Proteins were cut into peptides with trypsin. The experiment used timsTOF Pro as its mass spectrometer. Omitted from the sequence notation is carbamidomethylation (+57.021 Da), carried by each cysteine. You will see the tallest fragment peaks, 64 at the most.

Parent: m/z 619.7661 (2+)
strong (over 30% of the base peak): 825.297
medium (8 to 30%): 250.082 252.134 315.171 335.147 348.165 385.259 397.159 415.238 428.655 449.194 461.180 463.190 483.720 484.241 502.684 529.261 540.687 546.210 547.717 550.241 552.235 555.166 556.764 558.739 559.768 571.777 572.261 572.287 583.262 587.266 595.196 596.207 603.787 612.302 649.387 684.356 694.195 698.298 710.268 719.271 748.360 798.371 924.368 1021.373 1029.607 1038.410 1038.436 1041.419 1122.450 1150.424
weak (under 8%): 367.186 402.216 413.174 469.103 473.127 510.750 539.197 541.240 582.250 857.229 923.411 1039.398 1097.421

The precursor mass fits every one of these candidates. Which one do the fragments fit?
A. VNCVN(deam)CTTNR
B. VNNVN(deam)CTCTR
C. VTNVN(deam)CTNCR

C, namely VTNVN(deam)CTNCR. Per candidate, the matched b and y ions number 0 for A, 0 for B and 9 for C.

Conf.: almost certain
Assignments: 825.297 (y6) | 1038.410 (y8) | 710.268 (y5) | 1021.373 (y8-NH3) | 315.171 (b3) | 550.241 (y4) | 529.261 (b5) | 449.194 (y3) | 924.368 (y7) | 335.147 (y2)